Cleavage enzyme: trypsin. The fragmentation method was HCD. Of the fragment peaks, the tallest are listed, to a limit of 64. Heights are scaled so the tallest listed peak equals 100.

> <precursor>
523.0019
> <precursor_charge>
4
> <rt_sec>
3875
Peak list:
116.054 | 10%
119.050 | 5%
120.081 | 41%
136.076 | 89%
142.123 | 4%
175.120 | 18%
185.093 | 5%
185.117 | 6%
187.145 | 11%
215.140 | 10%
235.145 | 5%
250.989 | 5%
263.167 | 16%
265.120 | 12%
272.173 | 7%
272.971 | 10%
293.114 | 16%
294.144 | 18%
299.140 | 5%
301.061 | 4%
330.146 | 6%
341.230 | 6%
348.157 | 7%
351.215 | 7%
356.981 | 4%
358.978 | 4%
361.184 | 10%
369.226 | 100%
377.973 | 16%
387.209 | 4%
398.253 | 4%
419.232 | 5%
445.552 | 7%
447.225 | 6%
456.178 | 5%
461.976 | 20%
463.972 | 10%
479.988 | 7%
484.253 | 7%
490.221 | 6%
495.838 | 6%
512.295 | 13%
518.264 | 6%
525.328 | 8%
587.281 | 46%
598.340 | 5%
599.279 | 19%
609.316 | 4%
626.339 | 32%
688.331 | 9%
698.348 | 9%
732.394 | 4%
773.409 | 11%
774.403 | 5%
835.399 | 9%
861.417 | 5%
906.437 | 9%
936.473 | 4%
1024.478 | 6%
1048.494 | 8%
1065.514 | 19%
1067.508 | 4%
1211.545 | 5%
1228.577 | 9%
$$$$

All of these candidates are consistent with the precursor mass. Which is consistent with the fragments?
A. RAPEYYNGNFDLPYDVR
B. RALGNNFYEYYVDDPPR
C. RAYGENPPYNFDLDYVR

Selected: B, RALGNNFYEYYVDDPPR.

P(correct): 99%
Identified fragments:
ion	m/z
y1	175.120
y2	272.173
y3	369.226
y3²⁺	185.117
y4	484.253
y5	599.279
y6	698.348
y7	861.417
y8	1024.478
b3	341.230
b4	398.253
b5	512.295
b6	626.339
b7	773.409
b7²⁺	387.209
b8	936.473
b9	1065.514
b10	1228.577
y3-H2O	351.215
b6-NH3	609.316
b9-NH3	1048.494
b10-NH3	1211.545
a6	598.340
int(YE-CO)	265.120
int(YE)	293.114
int(YEY)	456.178
F immonium	120.081
Y immonium	136.076